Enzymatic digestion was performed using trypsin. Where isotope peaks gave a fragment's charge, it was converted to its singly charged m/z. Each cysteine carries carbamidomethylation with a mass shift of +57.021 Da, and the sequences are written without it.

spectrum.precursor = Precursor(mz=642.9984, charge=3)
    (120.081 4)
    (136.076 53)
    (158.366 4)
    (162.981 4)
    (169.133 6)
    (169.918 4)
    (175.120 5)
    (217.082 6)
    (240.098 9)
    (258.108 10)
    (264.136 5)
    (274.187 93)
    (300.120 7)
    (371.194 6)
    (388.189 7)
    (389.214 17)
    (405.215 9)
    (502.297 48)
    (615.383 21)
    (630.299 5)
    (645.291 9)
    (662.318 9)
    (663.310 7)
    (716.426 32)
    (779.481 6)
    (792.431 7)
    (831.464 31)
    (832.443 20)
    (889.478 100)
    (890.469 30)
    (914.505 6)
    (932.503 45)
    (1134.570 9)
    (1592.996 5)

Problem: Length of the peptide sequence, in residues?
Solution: Residues: 16.

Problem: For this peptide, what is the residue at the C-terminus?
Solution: Arginine, R.

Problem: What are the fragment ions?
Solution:
| m/z | ion |
|---|---|
| 175.120 | y_1 |
| 274.187 | y_2 |
| 389.214 | y_3 |
| 502.297 | y_4 |
| 615.383 | y_5 |
| 716.426 | y_6 |
| 831.464 | y_7 |
| 932.503 | y_8 |
| 405.215 | b_3 |
| 662.318 | b_5 |
| 914.505 | y_8-H2O |
| 1134.570 | y_10-H2O |
| 388.189 | b_3-NH3 |
| 645.291 | b_5-NH3 |
| 264.136 | a_2 |
| 217.082 | internal-TD |
| 240.098 | internal-QE-H2O |
| 258.108 | internal-QE |
| 371.194 | internal-LQE |
| 136.076 | immonium Y |

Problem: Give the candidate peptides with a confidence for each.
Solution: QYLQEIGYTDTILDVR [high]

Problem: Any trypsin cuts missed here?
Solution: Missed cleavages: none.

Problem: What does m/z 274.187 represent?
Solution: The signal at m/z 274.187 is annotated y_2: the last 2 residues (VR), charge 1+.

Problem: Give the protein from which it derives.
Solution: SFRICE_002609 (LOC118265212, A0A2H1VCR1, Spodoptera frugiperda), residues 153 to 168 (other genes whose proteins hold it: 1).